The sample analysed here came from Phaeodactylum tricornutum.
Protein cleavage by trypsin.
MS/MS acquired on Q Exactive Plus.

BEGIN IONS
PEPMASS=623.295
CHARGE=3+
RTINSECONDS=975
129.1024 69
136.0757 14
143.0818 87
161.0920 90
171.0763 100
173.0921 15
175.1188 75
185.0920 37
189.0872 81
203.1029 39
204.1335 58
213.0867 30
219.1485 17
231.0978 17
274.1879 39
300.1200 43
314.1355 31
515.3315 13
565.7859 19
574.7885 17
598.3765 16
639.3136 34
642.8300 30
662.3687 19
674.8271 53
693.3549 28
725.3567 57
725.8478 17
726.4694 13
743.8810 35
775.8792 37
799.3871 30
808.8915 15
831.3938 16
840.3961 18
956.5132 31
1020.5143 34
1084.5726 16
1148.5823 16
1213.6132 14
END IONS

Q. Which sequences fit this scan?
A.
1) STETTAEQDDKM[+15.9949]QIVR	0.99

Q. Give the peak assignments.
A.
161.09 → a2+
171.08 → b2-H2O+
173.09 → int(TA)
175.12 → y1+
185.09 → int(TT-H2O)
189.09 → b2+
203.10 → int(TT)
213.09 → int(TE-H2O)
231.10 → int(TE)
274.19 → y2+
300.12 → b3-H2O+
515.33 → y4+
565.79 → y9-H2O++
574.79 → y9++
639.31 → y10++
642.83 → y11-CH4SO++
662.37 → y5+
674.83 → y11++
693.35 → y12-CH4SO++
725.36 → y12++
743.88 → y13-CH4SO++
775.88 → y13++
831.39 → y14-H2O++
840.40 → y14++
956.51 → y8-CH4SO+
1020.51 → y8+
1084.57 → y9-CH4SO+
1148.58 → y9+
1213.61 → y10-CH4SO+

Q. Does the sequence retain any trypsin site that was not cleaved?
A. Uncut after K11; total 1.

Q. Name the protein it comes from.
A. Cyclopropane-fatty-acyl-phospholipid synthase (PTTT1_LOCUS42711, A0A8J9T3P2), residues 91 to 106.

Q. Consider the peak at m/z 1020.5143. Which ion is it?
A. Ion y8+ is the peak at m/z 1020.5143: the last 8 residues (DDKMQIVR), charge 1+.

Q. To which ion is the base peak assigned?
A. The ion b2-H2O+ gives the peak at m/z 171.0763; it corresponds to the first 2 residues (ST), charge 1+ after loss of water.